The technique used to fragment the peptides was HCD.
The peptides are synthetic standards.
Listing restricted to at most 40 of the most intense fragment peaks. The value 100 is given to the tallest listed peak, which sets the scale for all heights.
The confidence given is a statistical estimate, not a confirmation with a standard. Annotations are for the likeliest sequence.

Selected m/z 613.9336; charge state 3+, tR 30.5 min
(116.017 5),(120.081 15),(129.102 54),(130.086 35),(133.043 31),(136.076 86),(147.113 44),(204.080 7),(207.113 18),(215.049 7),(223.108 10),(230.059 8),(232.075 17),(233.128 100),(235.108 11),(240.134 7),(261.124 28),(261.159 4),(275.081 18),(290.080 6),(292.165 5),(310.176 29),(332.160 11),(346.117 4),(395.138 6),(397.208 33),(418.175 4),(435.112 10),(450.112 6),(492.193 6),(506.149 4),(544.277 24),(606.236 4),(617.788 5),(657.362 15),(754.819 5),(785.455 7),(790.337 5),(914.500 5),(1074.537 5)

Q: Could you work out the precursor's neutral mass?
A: Take the m/z, subtract 1.00728, multiply what remains by 3, and you get 1838.779 Da.

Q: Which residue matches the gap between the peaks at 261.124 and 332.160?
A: The step is 71.036; alanine (A) has residue mass 71.037 and matches it.

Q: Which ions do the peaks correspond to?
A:
233.128 a2
136.076 Y immonium
129.102 y1-H2O
147.113 y1
130.086 y1-NH3
397.208 y3
133.043 C(cam) immonium
310.176 y2
261.124 b2
544.277 y4
207.113 internal-YA-CO
275.081 internal-C(cam)N
232.075 internal-AC(cam)
657.362 y5
120.081 F immonium
332.160 b3
235.108 internal-YA
435.112 internal-C(cam)NC(cam)
785.455 y6
204.080 internal-AC(cam)-CO
290.080 internal-C(cam)E
450.112 internal-C(cam)C(cam)E
395.138 internal-YAC(cam)
492.193 b4
1074.537 y8
292.165 y2-H2O
754.819 y11²⁺
790.337 y12²⁺
617.788 y9²⁺
914.500 y7
418.175 internal-C(cam)EK
261.159 internal-LF
606.236 b5
506.149 internal-AC(cam)NC(cam)
346.117 internal-AC(cam)N

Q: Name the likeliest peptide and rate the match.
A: PYAC(cam)NC(cam)C(cam)EKLFSYK
Estimated confidence: near certain, 99%

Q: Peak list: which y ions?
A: y1, y2, y3, y4, y5, y6, y7, y8, y9, y11 and y12.

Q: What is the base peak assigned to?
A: The identity of the m/z 233.128 peak is a2: the first 2 residues (PY), charge 1+, minus CO.

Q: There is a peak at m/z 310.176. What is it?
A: That peak, m/z 310.176, is y2: the last 2 residues (YK), charge 1+.

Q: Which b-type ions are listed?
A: b2, b3, b4 and b5.